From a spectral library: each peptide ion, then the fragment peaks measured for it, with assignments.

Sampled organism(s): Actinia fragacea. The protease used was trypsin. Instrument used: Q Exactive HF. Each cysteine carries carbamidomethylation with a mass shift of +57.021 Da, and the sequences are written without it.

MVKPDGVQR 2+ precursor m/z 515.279
129.102 100.0
671.344 99.4 = y6
203.120 35.4 = a2
459.265 31.1 = y4
400.223 20.7 = y7 2+
799.438 17.1 = y7
175.118 10.6 = y1
104.053 8.3 = immonium M
110.071 6.7
574.291 6.6 = y5
228.170 6.5 = internal VK
158.099 6.5
231.115 6.4 = b2
209.102 5.9
336.176 5.9 = y6 2+
391.709 5.6 = y7-NH3 2+
699.338 3.5
210.791 3.4
898.508 3.3 = y8
120.080 3.2
535.296 2.9
654.317 2.6 = y6-NH3
286.150 2.5 = b5 2+
308.171 2.3
147.112 2.3
369.176 2.3 = internal PDGV
214.117 2.2
341.181 2.1 = internal KPD
422.213 2.0
634.362 1.9
200.139 1.9
130.086 1.9
192.076 1.9
327.202 1.8
136.075 1.8
507.303 1.8
812.420 1.7
195.087 1.7
911.493 1.6
101.071 1.6 = immonium Q
Posterior probability: 99%